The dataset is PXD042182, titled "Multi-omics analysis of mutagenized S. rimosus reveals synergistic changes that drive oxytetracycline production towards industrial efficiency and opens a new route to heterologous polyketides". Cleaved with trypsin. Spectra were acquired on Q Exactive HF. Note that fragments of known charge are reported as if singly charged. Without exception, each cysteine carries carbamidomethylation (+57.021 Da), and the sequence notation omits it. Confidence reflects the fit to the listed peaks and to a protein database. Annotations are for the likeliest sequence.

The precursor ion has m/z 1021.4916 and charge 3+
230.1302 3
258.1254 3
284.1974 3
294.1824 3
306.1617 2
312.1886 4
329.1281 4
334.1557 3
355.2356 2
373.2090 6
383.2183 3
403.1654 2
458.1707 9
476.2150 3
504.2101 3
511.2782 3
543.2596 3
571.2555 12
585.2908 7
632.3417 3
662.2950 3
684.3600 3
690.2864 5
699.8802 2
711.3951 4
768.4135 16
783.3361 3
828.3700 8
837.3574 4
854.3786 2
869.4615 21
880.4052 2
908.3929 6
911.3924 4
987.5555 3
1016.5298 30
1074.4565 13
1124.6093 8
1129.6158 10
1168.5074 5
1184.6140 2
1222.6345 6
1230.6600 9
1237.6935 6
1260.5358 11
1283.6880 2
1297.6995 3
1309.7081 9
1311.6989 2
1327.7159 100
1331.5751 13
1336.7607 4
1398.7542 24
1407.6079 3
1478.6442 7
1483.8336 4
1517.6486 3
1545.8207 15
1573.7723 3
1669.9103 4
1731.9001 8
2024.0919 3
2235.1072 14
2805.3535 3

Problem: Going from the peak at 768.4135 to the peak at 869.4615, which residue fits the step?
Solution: Subtraction gives 101.0480, which matches the residue mass of threonine (T) (101.0477).

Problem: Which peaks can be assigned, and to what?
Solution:
* 383.22 = y(3)+
* 511.28 = y(4)+
* 711.40 = y(6)+
* 768.41 = y(7)+
* 869.46 = y(8)+
* 1016.53 = y(9)+
* 1129.62 = y(10)+
* 1230.66 = y(11)+
* 1327.72 = y(12)+
* 1398.75 = y(13)+
* 699.88 = y(13)++
* 1545.82 = y(14)+
* 1731.90 = y(15)+
* 2235.11 = y(20)+
* 2805.35 = y(25)+
* 258.13 = b(2)+
* 828.37 = b(7)+
* 1168.51 = b(11)+
* 1331.58 = b(12)+
* 1517.65 = b(13)+
* 1309.71 = y(12)-H2O+
* 230.13 = a(2)+
* 306.16 = WF-CO internal
* 329.13 = PAC internal
* 334.16 = WF internal
* 403.17 = CEL internal
* 458.17 = PACE internal
* 504.21 = PDAGY internal
* 571.26 = PACEL internal
* 690.29 = PDAGYW internal

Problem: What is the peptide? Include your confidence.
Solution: WAPACELPDAGYWFAPTLFTGVTQAHR - 99%

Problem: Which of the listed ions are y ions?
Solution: y3, y4, y6, y7, y8, y9, y10, y11, y12, y13, y14, y15, y20 and y25.